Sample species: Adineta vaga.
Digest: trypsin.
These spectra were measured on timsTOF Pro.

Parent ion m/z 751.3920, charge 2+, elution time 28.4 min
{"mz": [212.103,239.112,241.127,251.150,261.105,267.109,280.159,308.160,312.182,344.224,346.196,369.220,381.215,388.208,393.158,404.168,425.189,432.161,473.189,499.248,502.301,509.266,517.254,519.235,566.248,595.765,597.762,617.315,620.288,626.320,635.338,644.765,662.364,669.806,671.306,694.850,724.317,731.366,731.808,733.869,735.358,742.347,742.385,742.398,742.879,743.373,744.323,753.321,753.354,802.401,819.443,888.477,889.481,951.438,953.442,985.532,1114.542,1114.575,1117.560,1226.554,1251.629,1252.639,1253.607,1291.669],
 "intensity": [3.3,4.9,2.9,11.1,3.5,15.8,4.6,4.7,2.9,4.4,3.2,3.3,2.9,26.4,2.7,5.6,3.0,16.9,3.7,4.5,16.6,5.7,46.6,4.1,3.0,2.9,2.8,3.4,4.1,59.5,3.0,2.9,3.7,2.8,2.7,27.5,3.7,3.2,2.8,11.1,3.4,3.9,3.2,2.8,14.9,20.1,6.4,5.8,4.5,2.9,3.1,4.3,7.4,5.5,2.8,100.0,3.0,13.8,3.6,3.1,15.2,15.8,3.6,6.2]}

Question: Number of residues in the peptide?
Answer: 13 residues.

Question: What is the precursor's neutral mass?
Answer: Take the m/z, subtract 1.00728, multiply what remains by 2, and you get 1500.769 Da.

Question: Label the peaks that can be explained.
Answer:
502.30: y4
888.48: y8
985.53: y9
1114.58: y10
1251.63: y11
626.32: y11²⁺
694.85: y12²⁺
251.15: b2
388.21: b3
517.25: b4
499.25: b4-H2O
742.39: prec-H2O²⁺
742.88: prec-NH3²⁺
239.11: int. HE-CO
267.11: int. HE
404.17: int. HHE
1252.64: y11 iso1

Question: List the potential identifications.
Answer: LHHEPGTLDVIDR 99%